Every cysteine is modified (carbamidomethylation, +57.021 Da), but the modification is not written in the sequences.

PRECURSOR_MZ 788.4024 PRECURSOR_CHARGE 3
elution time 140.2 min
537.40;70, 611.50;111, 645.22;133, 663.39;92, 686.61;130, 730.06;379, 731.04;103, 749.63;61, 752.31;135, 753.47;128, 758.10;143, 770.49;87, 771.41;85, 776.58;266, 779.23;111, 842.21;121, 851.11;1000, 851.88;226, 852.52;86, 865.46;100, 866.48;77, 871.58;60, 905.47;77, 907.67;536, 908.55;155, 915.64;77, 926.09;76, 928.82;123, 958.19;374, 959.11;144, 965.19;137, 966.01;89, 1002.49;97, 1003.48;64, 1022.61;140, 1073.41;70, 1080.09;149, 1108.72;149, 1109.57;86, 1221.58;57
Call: FGDETLLESNALAHLSEVYVR
ID confidence: near certain, 99%
Monoisotopic mass: 2362.1805 Da | Matched intensity: 59% | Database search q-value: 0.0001 | Precursor neutral mass: 2362.185 Da | Residues whose order the peaks leave open: L7-E8, N10-L12, S16-R21
Fragment assignments: 752.31 is y6 | 865.46 is y7 | 1002.49 is y8 | 1073.41 is y9 | 537.40 is y9^2 | 686.61 is y12^2 | 730.06 is y13^2 | 851.11 is y15^2 | 907.67 is y16^2 | 958.19 is y17^2 | 1022.61 is y18^2 | 1080.09 is y19^2 | 1108.72 is y20^2 | 663.39 is b6 | 905.47 is b8 | 645.22 is b6-H2O | 1003.48 is y8 isotope

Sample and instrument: The sample analysed here came from Magallana gigas. enzyme=trypsin. Which fragmentation method? CID. The fragment scans are low resolution (about ±0.5 m/z).